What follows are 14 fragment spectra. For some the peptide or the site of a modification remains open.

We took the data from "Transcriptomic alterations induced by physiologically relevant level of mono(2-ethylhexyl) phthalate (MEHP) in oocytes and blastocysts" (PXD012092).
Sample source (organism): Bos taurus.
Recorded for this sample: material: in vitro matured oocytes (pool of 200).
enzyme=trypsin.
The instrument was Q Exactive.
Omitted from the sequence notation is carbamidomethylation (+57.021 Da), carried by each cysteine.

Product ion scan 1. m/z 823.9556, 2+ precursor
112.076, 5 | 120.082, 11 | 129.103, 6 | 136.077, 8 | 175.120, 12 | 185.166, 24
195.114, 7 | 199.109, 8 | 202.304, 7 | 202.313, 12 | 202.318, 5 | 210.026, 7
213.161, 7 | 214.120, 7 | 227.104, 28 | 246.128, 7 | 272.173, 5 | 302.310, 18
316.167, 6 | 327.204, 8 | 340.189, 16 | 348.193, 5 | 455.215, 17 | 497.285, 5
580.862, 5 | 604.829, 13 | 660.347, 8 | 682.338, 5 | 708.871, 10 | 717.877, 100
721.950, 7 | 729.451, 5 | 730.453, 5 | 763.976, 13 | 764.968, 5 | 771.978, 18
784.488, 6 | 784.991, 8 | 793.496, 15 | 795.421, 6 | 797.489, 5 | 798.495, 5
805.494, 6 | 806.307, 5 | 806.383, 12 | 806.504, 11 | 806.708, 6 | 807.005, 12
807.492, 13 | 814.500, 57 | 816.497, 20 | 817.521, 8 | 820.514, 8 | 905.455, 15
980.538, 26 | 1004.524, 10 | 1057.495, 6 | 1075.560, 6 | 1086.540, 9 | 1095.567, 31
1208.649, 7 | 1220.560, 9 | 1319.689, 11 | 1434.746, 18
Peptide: unknown

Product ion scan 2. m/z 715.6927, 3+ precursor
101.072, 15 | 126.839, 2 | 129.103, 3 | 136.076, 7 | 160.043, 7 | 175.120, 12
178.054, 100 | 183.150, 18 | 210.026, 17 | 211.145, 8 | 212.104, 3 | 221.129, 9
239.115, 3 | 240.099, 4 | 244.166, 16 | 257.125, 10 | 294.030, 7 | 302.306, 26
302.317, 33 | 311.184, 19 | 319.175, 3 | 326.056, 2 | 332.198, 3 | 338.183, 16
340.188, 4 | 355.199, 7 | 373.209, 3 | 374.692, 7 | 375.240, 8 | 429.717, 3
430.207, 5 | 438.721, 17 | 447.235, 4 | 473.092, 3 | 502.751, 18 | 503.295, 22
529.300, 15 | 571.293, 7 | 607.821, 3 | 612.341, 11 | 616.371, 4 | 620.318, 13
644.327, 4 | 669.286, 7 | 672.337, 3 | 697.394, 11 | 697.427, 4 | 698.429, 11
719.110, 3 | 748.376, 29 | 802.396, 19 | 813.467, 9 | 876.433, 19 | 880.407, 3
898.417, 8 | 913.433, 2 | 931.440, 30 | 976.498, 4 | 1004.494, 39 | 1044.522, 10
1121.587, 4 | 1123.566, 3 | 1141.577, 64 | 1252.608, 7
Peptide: none found

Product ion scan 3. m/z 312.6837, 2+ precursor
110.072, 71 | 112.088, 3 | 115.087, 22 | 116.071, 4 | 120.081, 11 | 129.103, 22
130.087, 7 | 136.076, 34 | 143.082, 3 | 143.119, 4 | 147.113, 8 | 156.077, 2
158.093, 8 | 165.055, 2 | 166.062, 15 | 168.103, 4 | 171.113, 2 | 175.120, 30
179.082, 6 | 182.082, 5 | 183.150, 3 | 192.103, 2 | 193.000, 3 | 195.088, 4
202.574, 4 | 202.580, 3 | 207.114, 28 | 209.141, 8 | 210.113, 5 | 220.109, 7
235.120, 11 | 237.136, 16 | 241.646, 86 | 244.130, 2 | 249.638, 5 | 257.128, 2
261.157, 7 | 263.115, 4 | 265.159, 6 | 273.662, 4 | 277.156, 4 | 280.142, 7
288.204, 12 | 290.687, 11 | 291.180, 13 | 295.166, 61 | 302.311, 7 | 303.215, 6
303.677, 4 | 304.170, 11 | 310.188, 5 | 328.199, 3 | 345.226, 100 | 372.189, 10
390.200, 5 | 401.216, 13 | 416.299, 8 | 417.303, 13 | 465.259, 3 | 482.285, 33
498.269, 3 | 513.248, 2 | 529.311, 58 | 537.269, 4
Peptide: not identified

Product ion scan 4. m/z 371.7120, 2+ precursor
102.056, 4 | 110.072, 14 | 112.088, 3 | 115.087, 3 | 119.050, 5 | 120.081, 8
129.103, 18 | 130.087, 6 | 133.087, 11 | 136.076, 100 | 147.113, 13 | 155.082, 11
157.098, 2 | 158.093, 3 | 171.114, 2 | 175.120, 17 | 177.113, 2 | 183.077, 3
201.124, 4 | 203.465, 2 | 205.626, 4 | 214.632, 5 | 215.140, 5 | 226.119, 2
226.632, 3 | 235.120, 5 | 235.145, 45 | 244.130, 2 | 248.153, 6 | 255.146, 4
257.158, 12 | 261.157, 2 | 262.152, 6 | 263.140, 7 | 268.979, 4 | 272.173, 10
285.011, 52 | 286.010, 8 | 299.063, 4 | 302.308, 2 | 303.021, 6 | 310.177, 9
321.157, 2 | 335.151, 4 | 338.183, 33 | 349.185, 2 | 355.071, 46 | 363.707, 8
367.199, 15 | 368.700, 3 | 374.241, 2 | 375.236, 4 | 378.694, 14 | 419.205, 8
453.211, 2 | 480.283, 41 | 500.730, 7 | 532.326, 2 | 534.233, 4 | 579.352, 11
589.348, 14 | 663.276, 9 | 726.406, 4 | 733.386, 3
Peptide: unknown

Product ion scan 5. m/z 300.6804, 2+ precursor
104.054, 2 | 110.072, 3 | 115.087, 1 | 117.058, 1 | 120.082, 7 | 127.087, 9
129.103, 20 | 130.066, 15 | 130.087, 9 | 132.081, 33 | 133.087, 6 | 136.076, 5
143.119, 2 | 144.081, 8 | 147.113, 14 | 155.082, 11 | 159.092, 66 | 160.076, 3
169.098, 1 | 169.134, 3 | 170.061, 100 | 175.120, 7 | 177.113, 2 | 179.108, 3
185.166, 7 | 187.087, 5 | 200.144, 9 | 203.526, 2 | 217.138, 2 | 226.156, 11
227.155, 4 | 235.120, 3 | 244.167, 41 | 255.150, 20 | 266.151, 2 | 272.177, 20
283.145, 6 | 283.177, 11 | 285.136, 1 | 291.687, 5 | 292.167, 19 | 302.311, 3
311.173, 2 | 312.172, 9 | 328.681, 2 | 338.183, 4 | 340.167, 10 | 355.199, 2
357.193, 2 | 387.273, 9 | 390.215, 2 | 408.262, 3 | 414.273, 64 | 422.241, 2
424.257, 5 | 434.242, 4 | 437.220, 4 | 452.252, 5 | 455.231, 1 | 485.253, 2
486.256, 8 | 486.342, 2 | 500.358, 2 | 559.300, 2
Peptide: none found

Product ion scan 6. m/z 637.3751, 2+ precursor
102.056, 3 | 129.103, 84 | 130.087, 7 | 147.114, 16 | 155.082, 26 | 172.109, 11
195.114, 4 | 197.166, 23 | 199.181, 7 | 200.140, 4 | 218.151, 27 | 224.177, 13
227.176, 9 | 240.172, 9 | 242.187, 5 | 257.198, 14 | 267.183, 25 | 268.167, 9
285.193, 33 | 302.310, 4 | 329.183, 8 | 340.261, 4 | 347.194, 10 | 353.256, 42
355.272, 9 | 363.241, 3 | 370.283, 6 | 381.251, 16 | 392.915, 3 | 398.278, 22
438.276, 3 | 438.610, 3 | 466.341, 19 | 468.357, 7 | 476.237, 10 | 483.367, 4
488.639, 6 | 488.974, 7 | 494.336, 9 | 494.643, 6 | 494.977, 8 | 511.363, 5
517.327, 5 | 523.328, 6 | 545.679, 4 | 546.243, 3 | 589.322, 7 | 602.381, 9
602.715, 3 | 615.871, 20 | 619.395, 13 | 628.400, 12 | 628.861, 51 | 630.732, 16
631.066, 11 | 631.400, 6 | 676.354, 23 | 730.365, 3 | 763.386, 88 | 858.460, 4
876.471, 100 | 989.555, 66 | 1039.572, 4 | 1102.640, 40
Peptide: no peptide assigned

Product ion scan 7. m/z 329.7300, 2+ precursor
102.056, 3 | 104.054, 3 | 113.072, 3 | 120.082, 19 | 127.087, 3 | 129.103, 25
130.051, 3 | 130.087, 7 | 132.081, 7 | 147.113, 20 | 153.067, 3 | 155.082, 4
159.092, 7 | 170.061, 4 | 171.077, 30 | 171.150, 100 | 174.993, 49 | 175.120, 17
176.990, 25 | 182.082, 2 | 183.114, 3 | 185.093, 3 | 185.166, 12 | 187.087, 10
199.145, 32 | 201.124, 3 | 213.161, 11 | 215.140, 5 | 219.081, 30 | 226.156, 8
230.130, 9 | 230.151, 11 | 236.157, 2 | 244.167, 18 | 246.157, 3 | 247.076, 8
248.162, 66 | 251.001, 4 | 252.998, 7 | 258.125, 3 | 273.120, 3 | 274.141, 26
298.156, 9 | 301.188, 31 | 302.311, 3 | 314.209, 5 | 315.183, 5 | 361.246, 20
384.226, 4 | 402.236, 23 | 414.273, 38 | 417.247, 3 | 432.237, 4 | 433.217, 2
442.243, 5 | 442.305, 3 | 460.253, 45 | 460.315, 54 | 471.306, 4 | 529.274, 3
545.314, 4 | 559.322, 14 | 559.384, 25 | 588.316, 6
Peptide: no confident match

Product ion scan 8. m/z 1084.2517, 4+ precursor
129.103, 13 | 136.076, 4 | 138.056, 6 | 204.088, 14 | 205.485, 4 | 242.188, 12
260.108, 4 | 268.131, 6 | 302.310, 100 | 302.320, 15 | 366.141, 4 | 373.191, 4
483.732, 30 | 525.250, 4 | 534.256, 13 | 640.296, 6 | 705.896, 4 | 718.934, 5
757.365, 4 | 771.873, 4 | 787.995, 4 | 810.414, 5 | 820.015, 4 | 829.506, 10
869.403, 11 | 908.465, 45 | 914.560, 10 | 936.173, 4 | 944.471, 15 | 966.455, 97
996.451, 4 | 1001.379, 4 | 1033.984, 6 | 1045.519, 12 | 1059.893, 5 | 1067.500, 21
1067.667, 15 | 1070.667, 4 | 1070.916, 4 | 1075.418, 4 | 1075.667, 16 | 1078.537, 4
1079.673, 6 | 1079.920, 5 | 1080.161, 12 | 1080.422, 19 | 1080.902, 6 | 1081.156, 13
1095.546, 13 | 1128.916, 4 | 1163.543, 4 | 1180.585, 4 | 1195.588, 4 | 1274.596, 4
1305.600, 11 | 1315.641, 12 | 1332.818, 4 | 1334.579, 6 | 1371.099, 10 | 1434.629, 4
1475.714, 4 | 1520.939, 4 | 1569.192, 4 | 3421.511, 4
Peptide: none found

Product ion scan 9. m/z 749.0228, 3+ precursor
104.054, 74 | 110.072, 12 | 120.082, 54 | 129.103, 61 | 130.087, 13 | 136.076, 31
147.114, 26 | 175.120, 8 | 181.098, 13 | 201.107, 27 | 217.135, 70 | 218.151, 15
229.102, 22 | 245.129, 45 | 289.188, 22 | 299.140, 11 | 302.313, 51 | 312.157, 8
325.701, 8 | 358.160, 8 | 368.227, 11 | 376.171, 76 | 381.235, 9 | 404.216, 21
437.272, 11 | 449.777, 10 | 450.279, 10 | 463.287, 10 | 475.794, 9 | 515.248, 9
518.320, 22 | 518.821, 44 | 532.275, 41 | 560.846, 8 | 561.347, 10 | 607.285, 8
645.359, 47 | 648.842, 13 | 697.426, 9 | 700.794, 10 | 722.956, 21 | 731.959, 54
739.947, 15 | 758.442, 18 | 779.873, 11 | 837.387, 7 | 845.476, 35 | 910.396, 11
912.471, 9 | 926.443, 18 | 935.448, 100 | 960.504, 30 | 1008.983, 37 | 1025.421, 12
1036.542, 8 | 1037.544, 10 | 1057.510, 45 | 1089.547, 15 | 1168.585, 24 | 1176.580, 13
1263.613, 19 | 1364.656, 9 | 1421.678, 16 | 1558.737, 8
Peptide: unknown

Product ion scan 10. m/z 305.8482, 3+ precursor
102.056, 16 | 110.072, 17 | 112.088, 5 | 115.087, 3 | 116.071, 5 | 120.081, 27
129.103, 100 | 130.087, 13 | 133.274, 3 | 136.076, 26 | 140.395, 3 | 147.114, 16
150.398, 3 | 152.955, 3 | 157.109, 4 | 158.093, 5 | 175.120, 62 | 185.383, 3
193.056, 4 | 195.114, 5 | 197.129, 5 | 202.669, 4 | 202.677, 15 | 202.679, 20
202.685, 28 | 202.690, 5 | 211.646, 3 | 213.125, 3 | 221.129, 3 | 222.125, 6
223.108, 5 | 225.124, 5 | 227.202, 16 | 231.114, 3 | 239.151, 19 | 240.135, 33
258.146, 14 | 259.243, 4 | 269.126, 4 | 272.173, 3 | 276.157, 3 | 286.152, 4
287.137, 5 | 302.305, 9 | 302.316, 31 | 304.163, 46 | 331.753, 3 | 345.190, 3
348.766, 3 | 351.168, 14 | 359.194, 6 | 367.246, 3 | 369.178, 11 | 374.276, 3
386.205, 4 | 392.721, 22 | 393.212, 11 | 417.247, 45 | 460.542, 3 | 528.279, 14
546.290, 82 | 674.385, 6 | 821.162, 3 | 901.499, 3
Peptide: KEQLIER, more likely than not; QKIELER, less likely
Another sequence also explains some of the peaks.
Annotation, assuming the first:
102.056, 16 [immonium E] | 110.072, 17 [none] | 112.088, 5 [immonium R-NH3] | 115.087, 3 [none] | 116.071, 5 [none] | 120.081, 27 [none]
129.103, 100 [none] | 130.087, 13 [none] | 133.274, 3 [none] | 136.076, 26 [none] | 140.395, 3 [none] | 147.114, 16 [none]
150.398, 3 [none] | 152.955, 3 [none] | 157.109, 4 [y1-H2O] | 158.093, 5 [y1-NH3] | 175.120, 62 [y1] | 185.383, 3 [none]
193.056, 4 [none] | 195.114, 5 [none] | 197.129, 5 [none] | 202.669, 4 [none] | 202.677, 15 [none] | 202.679, 20 [none]
202.685, 28 [none] | 202.690, 5 [none] | 211.646, 3 [none] | 213.125, 3 [none] | 221.129, 3 [none] | 222.125, 6 [none]
223.108, 5 [none] | 225.124, 5 [none] | 227.202, 16 [none] | 231.114, 3 [none] | 239.151, 19 [none] | 240.135, 33 [b2-H2O]
258.146, 14 [b2] | 259.243, 4 [none] | 269.126, 4 [none] | 272.173, 3 [none] | 276.157, 3 [none] | 286.152, 4 [y2-H2O]
287.137, 5 [y2-NH3] | 302.305, 9 [none] | 302.316, 31 [none] | 304.163, 46 [y2] | 331.753, 3 [none] | 345.190, 3 [none]
348.766, 3 [none] | 351.168, 14 [none] | 359.194, 6 [none] | 367.246, 3 [none] | 369.178, 11 [b3-NH3] | 374.276, 3 [none]
386.205, 4 [b3] | 392.721, 22 [none] | 393.212, 11 [none] | 417.247, 45 [y3] | 460.542, 3 [none] | 528.279, 14 [none]
546.290, 82 [none] | 674.385, 6 [none] | 821.162, 3 [none] | 901.499, 3 [none]

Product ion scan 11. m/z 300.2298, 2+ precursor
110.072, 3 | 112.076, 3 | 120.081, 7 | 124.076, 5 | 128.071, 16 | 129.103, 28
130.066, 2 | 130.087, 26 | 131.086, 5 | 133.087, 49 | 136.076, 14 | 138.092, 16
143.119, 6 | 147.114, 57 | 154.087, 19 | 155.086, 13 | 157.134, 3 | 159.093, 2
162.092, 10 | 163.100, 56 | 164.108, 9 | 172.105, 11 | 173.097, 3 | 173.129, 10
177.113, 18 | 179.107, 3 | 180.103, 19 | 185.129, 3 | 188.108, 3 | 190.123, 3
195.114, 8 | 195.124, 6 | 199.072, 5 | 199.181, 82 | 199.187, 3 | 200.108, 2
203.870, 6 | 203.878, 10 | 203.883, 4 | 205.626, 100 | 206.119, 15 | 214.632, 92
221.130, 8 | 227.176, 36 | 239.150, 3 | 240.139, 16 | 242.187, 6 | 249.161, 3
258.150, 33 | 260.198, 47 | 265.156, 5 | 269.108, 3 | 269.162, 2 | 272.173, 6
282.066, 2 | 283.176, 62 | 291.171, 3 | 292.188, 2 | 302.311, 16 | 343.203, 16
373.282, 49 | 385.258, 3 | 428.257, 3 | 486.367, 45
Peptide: unknown

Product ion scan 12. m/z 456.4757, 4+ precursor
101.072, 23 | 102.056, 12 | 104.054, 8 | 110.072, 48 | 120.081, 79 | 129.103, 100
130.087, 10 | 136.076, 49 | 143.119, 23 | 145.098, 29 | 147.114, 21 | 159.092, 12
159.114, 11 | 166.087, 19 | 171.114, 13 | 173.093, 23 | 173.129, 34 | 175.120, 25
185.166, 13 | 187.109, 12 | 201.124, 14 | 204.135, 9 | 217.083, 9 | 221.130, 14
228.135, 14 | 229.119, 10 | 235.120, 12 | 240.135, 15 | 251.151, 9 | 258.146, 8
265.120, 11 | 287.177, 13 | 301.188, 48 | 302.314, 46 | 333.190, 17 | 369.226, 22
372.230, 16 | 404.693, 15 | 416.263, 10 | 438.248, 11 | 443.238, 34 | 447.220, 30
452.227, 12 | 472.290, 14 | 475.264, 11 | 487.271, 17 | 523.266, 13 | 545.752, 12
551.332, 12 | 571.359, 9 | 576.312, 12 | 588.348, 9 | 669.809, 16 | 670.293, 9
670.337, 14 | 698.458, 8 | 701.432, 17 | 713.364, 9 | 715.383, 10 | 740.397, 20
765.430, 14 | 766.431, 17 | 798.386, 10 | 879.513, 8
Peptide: no confident match

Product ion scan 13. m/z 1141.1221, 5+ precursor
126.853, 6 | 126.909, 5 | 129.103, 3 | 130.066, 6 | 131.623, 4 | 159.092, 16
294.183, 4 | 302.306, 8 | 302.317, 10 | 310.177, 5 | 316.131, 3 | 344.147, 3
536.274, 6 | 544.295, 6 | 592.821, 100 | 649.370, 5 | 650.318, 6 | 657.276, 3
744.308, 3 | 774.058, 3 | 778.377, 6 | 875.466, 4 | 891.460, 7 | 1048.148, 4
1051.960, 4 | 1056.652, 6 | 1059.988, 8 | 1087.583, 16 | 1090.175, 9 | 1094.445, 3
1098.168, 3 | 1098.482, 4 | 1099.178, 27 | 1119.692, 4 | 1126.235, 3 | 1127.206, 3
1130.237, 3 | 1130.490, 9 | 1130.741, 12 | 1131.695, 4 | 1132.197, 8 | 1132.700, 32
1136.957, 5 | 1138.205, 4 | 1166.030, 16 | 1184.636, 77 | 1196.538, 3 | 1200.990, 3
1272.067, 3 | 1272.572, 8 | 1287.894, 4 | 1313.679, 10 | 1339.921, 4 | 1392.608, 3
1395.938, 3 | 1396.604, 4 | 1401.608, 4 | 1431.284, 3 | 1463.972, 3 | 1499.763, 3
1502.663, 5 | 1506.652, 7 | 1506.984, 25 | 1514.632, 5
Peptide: unidentified

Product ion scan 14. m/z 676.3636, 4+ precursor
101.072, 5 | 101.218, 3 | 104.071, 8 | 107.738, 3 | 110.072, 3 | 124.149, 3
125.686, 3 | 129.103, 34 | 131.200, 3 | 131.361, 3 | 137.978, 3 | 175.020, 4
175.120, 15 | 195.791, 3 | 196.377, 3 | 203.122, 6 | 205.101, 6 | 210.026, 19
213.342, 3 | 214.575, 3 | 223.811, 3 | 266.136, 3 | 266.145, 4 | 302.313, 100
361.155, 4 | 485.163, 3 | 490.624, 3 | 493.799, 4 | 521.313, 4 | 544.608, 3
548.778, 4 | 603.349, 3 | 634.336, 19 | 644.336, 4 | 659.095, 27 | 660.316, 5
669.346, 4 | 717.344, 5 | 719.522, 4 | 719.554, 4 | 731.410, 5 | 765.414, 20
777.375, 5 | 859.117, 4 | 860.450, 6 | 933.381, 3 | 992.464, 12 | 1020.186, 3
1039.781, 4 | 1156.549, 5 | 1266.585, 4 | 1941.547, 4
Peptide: not identified